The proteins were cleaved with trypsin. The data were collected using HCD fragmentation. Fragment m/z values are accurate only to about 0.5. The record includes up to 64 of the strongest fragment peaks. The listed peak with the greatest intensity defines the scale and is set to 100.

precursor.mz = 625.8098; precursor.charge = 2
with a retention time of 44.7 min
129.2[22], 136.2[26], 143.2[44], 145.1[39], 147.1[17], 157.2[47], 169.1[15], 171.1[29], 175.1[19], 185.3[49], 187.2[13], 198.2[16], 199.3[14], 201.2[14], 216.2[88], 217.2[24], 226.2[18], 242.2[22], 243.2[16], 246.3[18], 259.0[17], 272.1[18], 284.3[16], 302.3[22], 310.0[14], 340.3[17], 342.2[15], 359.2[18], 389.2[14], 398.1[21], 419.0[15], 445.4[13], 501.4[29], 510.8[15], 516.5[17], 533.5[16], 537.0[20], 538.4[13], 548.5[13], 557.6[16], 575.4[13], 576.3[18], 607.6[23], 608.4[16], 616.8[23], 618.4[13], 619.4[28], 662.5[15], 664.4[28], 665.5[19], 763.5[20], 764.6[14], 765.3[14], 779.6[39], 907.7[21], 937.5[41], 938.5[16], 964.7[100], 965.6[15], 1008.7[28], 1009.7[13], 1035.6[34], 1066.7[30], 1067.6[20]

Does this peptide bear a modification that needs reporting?
No.

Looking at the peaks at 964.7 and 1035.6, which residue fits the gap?
The separation is 70.9, consistent with alanine (A) at residue mass 71.0.

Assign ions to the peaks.
175.1 -> y1 +R, 246.3 -> y2 +A, 359.2 -> y3 +L, 501.4 -> y5 +AA, 664.4 -> y6 +Y, 779.6 -> y7 +D, 907.7 -> y8 +Q, 964.7 -> y9 +G, 1035.6 -> y10 +A, 145.1 -> b2 +SG, 216.2 -> b3 +A, 157.2 -> y1-H2O, 342.2 -> y3-NH3, 198.2 -> b3-H2O, 136.2 -> imm(Y), 965.6 -> y9 13C

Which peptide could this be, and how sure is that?
SGAAGQDYAALAR
P(correct): 99%
Competing matches: nothing close

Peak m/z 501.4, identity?
m/z 501.4 = y5; the last 5 residues (AALAR), charge 1+.

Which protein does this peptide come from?
Metalloprotease, putative (DR_0617, Q9RWP9), residues 607 to 619.

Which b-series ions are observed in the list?
b2 and b3.